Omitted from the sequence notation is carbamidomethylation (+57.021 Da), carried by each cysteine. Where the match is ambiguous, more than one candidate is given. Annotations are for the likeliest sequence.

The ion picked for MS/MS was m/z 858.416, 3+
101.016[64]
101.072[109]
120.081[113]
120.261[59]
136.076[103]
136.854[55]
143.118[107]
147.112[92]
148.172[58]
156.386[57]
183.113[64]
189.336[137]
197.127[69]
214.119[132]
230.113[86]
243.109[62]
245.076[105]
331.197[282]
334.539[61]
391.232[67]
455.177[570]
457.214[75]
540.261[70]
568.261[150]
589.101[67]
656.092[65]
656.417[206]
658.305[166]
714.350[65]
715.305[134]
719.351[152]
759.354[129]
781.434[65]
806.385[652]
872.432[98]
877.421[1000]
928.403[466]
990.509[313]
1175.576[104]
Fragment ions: y1 at 147.112 | y6 at 719.351 | y7 at 806.385 | y8 at 877.421 | y9 at 990.509 | y11 at 1175.576 | b4 at 455.177 | b5 at 568.261 | b6 at 715.305 | b8 at 928.403 | a2 at 183.113 | a5 at 540.261 | internal NV at 214.119 | internal TQ at 230.113 | internal QN at 243.109 | internal ED at 245.076 | imm Q at 101.072
Sequence: (-17.03)-QVEDIM(+15.99)NVTQIQNALASTDDQIK
Conf.: high, 90%
Modified residues: cyclisation to pyroglutamate on the N-terminus and oxidation on M6 | Molecular formula: C107H177N29O42S | Matched intensity: 66% | Bond coverage: 10 of 22 | Protein match: 73 kDa paraflagellar rod protein (PFRC, Q26789) | Species: Trypanosoma brucei | Order not shown by the fragments: Q1-D4, N7-V8, T9-Q12, N13-A14, T18-I22

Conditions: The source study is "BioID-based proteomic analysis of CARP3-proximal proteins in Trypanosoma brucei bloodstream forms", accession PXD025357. The sample analysed here came from Trypanosoma brucei. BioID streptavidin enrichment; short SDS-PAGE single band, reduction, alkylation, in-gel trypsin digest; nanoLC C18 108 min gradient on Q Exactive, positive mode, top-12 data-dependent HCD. Recorded for this sample: material: cells; time: bloodstream form. Proteolytic enzyme: trypsin. The instrument in this experiment was Q Exactive. Processing: isotope clusters collapsed and converted to charge 1; other peaks left as measured.